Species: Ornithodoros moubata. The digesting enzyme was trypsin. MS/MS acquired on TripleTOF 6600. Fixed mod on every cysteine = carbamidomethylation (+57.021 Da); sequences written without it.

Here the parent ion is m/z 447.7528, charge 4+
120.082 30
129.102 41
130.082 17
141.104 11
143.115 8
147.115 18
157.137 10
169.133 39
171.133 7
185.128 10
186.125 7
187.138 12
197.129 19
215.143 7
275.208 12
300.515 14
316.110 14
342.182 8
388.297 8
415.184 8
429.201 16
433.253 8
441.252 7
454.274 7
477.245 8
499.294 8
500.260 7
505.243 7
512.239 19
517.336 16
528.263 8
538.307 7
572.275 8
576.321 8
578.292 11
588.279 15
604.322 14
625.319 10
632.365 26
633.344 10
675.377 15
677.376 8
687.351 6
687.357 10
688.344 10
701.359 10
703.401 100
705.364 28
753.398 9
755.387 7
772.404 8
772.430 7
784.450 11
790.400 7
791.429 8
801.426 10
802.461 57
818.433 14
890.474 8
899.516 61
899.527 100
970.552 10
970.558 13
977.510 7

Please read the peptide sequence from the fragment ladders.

The precursor, m/z 447.7528 with charge state 4+, has neutral mass 1786.982 Da.

y fragments, read from the C-terminus, starting with one water and one proton (19.018):
y1 147.115: +128.097 = K
y2 275.208: +128.093 = K
y3 388.297: +113.089 = L/I
y4 517.336: +129.039 = E
y5 632.365: +115.029 = D
y6 703.401: +71.036 = A
y7 802.461: +99.060 = V
y8 899.516: +97.055 = P
y9 970.558: +71.042 = A
End of the y ladder to MH+: 817.43 = a gap that this step does not resolve

b series (read from the N-terminus; start 1.007, a proton):
b ion 705.364: +704.357 = a gap that this step does not resolve
b ion 818.433: +113.069 = L/I

So far the sequence reads {704.357}LAPVADELKK, with masses in place of the unread parts. L stands for leucine or isoleucine, which have the same mass.

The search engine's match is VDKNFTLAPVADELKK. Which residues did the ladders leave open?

VDKNFT accounts for the 704.357 gap (calc. 704.349).
Whole peptide: calculated 1786.983 Da, measured 1786.982.

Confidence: almost certain, 99%
Annotation:
y1 147.115
y2 275.208
y3 388.297
y4 517.336
y5 632.365
y6 703.401
y7 802.461
y8 899.516
y8^3+ 300.515
y9 970.558
b6 705.364
b7 818.433
y1-H2O 129.102
y7-H2O 784.450
y8-H2O^2+ 441.252
b6-H2O 687.351
b6-NH3 688.344
b7-NH3 801.426
internal-PV-CO 169.133
internal-LA 185.128
internal-PV 197.129
internal-VADE 415.184
internal-ADEL 429.201
internal-DKNF 505.243
internal-PVADE 512.239
internal-PVADEL 625.319
imm. F 120.082